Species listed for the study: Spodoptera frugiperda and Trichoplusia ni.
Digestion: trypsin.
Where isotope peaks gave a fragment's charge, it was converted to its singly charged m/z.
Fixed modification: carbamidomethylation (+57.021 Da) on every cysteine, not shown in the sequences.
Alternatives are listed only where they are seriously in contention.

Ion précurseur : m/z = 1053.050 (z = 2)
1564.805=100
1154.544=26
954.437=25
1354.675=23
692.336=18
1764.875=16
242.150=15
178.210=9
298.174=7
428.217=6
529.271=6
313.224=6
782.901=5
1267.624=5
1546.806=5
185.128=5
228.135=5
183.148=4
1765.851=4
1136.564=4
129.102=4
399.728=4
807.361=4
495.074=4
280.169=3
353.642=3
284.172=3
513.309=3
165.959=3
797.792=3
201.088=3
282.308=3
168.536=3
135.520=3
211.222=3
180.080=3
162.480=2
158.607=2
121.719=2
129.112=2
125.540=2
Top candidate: AIGVAEPLSITVFDYGTSHK
Posterior probability: 0.99
Competing matches: n/a
Calculated monoisotopic mass: 2104.0841 Da
Intensity explained: 69%
Neutral mass: 2104.085 Da
Cleavage: one end was not made by the enzyme
Order taken from the database: A1-I2, A5-E6, P7-S9, T11-V12, G16-S18, H19-K20
Peaks accounted for: {"129.102": "y(1)-H2O", "185.128": "b(2)", "201.088": "AE internal", "228.135": "GVA internal", "242.150": "b(3)", "284.172": "y(2)", "298.174": "PLS internal", "529.271": "y(5)", "692.336": "y(6)", "782.901": "y(14) 2+", "807.361": "y(7)", "954.437": "y(8)", "1154.544": "y(10)", "1267.624": "y(11)", "1564.805": "y(14)", "1764.875": "y(16)"}